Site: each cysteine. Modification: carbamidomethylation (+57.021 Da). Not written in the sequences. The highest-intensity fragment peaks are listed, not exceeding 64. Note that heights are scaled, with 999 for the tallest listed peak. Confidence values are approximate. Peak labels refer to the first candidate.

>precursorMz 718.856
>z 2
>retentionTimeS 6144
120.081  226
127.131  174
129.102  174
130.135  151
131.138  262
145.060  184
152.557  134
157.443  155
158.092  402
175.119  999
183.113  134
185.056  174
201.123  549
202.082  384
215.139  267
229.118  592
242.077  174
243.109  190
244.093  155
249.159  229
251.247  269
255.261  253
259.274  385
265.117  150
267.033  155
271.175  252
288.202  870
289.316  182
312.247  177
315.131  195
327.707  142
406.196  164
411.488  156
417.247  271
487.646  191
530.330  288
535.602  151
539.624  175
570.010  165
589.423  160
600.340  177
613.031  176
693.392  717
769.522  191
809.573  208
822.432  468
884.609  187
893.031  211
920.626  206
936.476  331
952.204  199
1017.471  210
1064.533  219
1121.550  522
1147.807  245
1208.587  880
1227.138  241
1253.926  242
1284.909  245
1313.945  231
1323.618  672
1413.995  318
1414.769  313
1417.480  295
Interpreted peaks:
y1 +R 175.119
y2 +L 288.202
y3 +E 417.247
y4 +I 530.330
y5 +Y 693.392
y6 +E 822.432
y7 +N 936.476
y9 +GA 1064.533
y10 +G 1121.550
y11 +S 1208.587
y12 +D 1323.618
b2 +ID 229.118
y1-NH3 158.092
y2-NH3 271.175
a2 201.123
internal SG 145.060
internal SGG 202.082
internal GAN 243.109
internal NE 244.093
internal ANE 315.131
internal EYI 406.196
Suggested sequence: IDSGGANEYIELR 99%
Modifications: none
Calculated monoisotopic mass: 1435.6943 Da
Protein's organism: Mytilus galloprovincialis

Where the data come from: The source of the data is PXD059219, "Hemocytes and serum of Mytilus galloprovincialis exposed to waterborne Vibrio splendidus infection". The sample was prepared from Mytilus galloprovincialis. Recorded for this sample: run type: fraction series; material: hemocytes; tmt mix: 5 control and 5 Vibrio splendidus infected pools; fraction: high pH fraction 1. Digested with trypsin. What were the spectra measured on? LTQ Orbitrap Elite.